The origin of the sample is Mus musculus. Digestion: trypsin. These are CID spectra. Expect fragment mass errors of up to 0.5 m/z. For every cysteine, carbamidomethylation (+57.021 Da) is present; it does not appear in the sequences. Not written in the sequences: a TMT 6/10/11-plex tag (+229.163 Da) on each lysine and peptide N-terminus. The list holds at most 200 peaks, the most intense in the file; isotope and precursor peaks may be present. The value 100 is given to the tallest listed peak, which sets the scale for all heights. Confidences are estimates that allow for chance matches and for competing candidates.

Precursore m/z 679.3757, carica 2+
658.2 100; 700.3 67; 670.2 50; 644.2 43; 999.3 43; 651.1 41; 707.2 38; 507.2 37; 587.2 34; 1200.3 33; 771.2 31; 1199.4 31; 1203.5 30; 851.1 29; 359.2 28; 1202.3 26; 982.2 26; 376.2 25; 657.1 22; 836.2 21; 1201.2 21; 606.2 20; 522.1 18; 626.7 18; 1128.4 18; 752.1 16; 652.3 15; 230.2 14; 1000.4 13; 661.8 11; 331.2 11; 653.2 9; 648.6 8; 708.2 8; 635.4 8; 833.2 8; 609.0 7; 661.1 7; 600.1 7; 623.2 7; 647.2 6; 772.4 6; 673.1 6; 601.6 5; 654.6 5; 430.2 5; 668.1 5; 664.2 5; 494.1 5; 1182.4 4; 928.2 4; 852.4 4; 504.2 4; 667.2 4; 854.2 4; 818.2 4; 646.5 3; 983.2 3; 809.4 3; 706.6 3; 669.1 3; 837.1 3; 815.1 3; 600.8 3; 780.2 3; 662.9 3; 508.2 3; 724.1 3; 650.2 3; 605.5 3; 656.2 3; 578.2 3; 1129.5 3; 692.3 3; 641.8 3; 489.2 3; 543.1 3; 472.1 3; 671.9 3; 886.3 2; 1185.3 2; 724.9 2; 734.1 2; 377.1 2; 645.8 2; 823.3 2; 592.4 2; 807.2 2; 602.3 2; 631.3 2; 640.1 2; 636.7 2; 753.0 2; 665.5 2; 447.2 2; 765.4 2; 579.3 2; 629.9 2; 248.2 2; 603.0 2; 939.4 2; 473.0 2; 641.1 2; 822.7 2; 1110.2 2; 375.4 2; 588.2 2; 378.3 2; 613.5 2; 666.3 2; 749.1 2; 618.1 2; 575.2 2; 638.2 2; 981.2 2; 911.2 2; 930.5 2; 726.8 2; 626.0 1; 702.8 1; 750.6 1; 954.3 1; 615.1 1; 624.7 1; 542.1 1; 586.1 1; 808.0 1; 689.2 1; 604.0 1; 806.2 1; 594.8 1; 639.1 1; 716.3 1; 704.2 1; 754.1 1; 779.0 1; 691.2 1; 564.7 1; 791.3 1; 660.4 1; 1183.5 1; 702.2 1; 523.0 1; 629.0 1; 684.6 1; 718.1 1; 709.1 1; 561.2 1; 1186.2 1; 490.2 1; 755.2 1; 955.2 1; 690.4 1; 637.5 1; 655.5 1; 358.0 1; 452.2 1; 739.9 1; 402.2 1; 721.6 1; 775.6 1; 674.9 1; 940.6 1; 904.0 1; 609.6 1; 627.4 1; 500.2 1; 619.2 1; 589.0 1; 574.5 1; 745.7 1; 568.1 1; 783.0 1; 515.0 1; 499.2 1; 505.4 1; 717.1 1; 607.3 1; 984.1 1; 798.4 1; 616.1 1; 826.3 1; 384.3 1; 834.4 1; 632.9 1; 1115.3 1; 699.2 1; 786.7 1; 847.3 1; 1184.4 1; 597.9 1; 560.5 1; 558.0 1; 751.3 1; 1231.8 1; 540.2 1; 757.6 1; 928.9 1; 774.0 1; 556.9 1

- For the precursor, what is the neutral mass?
  1356.737 Da = 2 × (m/z − 1.00728).

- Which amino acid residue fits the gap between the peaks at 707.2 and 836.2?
  It works out to 129.0, which fits glutamate (E) (residue mass 129.0).

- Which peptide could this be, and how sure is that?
  EYETVMK
Assignment confidence: confident, 99%
Other candidates: none close

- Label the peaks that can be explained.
  parent-H2O^2+ 670.2
y6 999.3
b3 651.1
y4 707.2
y2 507.2
b5 851.1
b1 359.2
b6 982.2
y1 376.2
y5 836.2
y3 606.2
b2 522.1
b4 752.1
y6 isotope 1000.4
a1 331.2
y4 isotope 708.2
b5-H2O 833.2
a3 623.2
a2 494.1
b2-H2O 504.2
y5-H2O 818.2
b6 isotope 983.2
y5 isotope 837.1
y2 isotope 508.2
b4-H2O 734.1
y1 isotope 377.1
b4 isotope 753.0
b2 isotope 523.0
b2-H2O isotope 505.4
y3 isotope 607.3
b5-H2O isotope 834.4

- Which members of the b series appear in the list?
  b1, b2, b3, b4, b5 and b6.

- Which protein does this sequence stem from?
  Cleavage stimulation factor subunit 3 (Cstf3, Q99LI7), residues 222 to 228.